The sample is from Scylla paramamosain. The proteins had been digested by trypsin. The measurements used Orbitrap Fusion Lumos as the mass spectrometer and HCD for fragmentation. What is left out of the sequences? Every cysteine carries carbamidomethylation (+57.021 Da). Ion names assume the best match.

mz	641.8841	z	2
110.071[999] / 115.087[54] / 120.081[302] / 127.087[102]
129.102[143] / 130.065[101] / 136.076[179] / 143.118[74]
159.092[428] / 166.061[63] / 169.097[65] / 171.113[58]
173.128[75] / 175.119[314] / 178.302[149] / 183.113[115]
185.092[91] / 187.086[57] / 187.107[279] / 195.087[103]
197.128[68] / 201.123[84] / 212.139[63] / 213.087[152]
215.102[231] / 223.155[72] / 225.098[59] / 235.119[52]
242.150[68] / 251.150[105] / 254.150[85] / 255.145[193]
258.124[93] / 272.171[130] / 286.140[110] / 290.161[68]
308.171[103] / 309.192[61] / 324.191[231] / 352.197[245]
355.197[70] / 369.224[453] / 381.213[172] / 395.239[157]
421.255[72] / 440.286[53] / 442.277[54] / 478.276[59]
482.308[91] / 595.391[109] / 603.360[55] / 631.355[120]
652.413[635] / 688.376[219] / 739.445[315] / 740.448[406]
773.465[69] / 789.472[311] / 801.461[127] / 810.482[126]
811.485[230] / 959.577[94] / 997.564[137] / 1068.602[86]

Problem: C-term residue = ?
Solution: R, arginine.

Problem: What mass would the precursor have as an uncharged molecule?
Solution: (m/z − 1.00728) × 2 = 1281.754 Da.

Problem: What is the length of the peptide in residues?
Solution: Residues: 12.

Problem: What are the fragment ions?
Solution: 175.119 = y1 | 272.171 = y2 | 369.224 = y3 | 482.308 = y4 | 595.391 = y5 | 652.413 = y6 | 789.472 = y7 | 395.239 = y7++ | 959.577 = y9 | 324.191 = b3 | 381.213 = b4 | 631.355 = b6 | 688.376 = b7 | 801.461 = b8 | 255.145 = y2-NH3 | 352.197 = y3-NH3 | 183.113 = a2 | 603.360 = a6 | 773.465 = a8 | 143.118 = int LG-CO | 171.113 = int LG | 195.087 = int HG | 223.155 = int LH-CO | 251.150 = int LH | 308.171 = int GLH | 421.255 = int LGLH | 110.071 = imm H

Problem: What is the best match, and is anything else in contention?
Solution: (pyro)-QVLGLHGLIPPR [99%]
Probably co-isolated: DVAWAPSIGLPR/2 at m/z 641.35, with 215.102 = b2 | 286.140 = b3 | 442.277 = y4 | 739.445 = y7 | 810.482 = y8